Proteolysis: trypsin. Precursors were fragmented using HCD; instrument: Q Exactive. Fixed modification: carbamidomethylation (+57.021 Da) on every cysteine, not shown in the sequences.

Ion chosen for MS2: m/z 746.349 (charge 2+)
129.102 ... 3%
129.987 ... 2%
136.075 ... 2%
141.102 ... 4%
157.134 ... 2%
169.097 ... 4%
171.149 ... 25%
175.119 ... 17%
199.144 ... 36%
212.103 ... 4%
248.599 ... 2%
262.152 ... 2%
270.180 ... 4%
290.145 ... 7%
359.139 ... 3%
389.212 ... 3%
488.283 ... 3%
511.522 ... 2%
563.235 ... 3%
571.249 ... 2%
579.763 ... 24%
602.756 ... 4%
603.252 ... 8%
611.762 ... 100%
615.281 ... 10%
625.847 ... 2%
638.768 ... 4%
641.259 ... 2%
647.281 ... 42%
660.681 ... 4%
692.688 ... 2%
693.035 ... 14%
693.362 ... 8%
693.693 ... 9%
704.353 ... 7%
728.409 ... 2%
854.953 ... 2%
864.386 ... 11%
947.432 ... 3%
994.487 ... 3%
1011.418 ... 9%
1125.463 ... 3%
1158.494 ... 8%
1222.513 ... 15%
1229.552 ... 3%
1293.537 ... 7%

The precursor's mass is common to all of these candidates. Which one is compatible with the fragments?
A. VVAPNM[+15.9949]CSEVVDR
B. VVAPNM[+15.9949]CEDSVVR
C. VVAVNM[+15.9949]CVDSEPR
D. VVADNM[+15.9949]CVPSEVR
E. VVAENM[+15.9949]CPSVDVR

A, VVAPNM[+15.9949]CSEVVDR. Matched b and y fragment ions: 15 for A, 12 for B, 7 for C, 7 for D and 9 for E.

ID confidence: 99%
Interpreted peaks: {"141.102": "internal-AP-28", "169.097": "internal-AP", "171.149": "a2", "175.119": "y1", "199.144": "b2", "212.103": "internal-PN", "270.180": "b3", "290.145": "y2", "359.139": "internal-PNM[+15.9949]", "389.212": "y3", "488.283": "y4", "563.235": "y9(2+)", "579.763": "y10-64(2+)", "602.756": "y10-18(2+)", "603.252": "y10-17(2+)", "611.762": "y10(2+)", "615.281": "y11-64(2+)", "638.768": "y11-17(2+)", "647.281": "y11(2+)", "704.353": "y6", "864.386": "y7", "1011.418": "y8", "1125.463": "y9", "1222.513": "y10", "1229.552": "y11-64", "1293.537": "y11"}